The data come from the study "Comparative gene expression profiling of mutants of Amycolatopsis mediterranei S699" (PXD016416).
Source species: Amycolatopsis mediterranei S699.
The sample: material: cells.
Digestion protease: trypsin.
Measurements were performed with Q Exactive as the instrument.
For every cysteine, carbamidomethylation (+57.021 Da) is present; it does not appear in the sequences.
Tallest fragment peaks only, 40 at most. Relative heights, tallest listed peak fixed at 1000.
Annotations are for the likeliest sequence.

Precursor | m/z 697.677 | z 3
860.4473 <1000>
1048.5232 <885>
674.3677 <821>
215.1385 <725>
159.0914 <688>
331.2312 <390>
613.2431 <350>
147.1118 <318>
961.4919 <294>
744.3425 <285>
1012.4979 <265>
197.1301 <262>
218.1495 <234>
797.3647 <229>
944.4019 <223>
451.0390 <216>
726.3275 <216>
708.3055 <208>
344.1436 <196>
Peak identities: y1 at 147.1118 | y2 at 218.1495 | y3 at 331.2312 | y6 at 674.3677 | y7 at 860.4473 | y8 at 961.4919 | y9 at 1048.5232 | b7 at 744.3425 | b6-H2O at 613.2431 | b7-H2O at 726.3275 | b8-H2O at 797.3647 | a2 at 215.1385 | int DEV at 344.1436 | imm(W) at 159.0914
Likeliest peptide: ELGDTDLAEVSTWDEVLAK [high, 99%]
Mods: none
Calculated mass: 2090.0055 Da
Intensity explained: 85%
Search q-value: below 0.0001
From protein: Primosomal protein (RAM_04410, A0A9R0U695)
Protein's organism: Amycolatopsis mediterranei
Neutral mass: 2090.009 Da
Order not shown by the fragments: E1-L7, A8-V10, D14-V16